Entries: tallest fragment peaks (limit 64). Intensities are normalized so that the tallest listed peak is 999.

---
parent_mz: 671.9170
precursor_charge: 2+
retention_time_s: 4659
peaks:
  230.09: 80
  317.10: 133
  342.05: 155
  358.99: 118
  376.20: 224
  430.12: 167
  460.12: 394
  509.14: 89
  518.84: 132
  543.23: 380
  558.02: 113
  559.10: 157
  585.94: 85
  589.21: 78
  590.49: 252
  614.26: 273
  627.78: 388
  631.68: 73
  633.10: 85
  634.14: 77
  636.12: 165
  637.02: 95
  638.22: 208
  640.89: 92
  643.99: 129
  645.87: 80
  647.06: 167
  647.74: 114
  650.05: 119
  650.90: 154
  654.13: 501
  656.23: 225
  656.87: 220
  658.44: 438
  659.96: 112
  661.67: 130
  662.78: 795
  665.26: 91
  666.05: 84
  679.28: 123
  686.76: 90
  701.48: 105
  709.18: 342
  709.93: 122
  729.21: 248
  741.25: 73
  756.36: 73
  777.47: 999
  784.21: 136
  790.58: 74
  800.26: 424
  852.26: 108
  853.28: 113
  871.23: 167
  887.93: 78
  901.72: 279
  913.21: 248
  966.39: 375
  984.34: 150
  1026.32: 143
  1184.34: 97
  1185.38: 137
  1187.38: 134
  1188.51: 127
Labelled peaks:
358.99 y3 +PSR
559.10 y5 +SL
729.21 y7 +GL
800.26 y8 +A
913.21 y9 +L
1026.32 y10 +L
317.10 b1 +[TMT6plex]-S
430.12 b2 +L
543.23 b3 +L
614.26 b4 +A
784.21 b6 +GL
871.23 b7 +S
984.34 b8 +L
853.28 b7-H2O
966.39 b8-H2O
756.36 a6
662.78 prec-H2O++
Peptide call: [TMT6plex]-SLLAGLSLPSR (confidence 99%)
Modifications: a TMT 6/10/11-plex tag on the N-terminus | Formula: C57[13C]4H108N15[15N]O17 | Mass error: +0.9 ppm | Backbone bonds with an ion: 7 of 10 | Protein match: Integrator complex subunit 1 (Ints1, Q6P4S8) | Location: 2005-2015 | Neutral mass: 1341.819 Da | Residues the ladder does not order: G5-L6, P9-R11

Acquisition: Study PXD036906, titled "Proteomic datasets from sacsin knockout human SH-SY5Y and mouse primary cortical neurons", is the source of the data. Sample source (organism): Mus musculus. Protease: trypsin. These are CID spectra. The fragment scans are low resolution (about ±0.5 m/z).